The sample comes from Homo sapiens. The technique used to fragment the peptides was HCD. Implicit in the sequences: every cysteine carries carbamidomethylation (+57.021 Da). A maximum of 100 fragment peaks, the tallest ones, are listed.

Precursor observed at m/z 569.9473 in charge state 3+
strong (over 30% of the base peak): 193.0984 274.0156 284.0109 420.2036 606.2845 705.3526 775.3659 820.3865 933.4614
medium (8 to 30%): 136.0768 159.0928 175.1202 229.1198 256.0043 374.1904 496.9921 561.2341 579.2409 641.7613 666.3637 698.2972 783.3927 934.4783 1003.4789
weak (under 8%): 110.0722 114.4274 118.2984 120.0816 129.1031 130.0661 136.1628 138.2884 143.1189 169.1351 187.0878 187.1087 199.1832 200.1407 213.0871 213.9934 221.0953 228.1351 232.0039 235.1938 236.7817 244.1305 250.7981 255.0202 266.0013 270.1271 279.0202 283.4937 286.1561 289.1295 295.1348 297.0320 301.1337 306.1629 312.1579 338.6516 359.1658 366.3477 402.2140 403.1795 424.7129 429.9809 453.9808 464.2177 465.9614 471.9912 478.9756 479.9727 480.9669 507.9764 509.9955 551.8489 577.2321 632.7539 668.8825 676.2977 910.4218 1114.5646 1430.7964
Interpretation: GYDKDPVLDVWNMR
Reliability: 99%
Mods: none; Formula: C76H114N20O23S; Precursor error: +6.7 ppm; Observed mass: 1706.820 Da; Order taken from the database: G1-Y2, D3-K4
Interpreted peaks:
175.1202	y1
306.1629	y2
420.2036	y3
606.2845	y4
705.3526	y5
820.3865	y6
933.4614	y7
221.0953	b2
464.2177	b4
579.2409	b5
676.2977	b6
338.6516	b6(2+)
775.3659	b7
1003.4789	b9
289.1295	y2-17
403.1795	y3-17
295.1348	y4-17(2+)
561.2341	b5-18
193.0984	a2
213.0871	int(DP)
229.1198	int(LD)
244.1305	int(DK)
286.1561	int(VW)
301.1337	int(WN)
312.1579	int(DPV)
136.0768	imm Y
159.0928	imm W